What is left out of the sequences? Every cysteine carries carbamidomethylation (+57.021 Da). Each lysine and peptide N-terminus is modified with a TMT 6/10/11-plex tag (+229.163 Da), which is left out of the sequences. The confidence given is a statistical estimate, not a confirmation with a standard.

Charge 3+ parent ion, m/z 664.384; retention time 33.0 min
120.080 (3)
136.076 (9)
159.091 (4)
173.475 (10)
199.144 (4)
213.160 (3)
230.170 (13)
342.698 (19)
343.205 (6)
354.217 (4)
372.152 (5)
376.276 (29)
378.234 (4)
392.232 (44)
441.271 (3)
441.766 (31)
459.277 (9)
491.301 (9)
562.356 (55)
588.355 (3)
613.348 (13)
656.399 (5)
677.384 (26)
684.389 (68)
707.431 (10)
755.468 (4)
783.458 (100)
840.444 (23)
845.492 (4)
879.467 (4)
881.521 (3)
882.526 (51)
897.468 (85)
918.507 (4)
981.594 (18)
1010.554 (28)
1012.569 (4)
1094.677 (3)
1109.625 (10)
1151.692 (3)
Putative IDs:
1. AGTPGAVVVLGYDWK	confident
Modifications: only the fixed ones; Bonds covered: 11 of 14; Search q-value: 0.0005; Source protein: Uncharacterized protein (CHLRE_02g102050v5, A0A2K3E2D1); Species: Chlamydomonas reinhardtii
Fragment matches:
ion	m/z
b7	783.458
y5	897.468
b6	684.389
y2	562.356
b8	882.526
y1	376.276
y6	1010.554
y3	677.384
y4	840.444
b9	981.594
tag ion	230.170
b5	613.348
y7	1109.625
imm Y	136.076
b3	459.277
int VV	199.144
a7	755.468
imm W	159.091
b10	1094.677
int VL	213.160
b11	1151.692
b3-H2O	441.271

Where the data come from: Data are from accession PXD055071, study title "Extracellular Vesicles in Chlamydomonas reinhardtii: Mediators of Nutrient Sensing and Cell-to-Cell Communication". organism=Chlamydomonas reinhardtii. Sample details: material: extracellular vesicles from culture medium. Peptides were produced with trypsin as the protease. How were the spectra acquired? On Orbitrap Fusion, using HCD.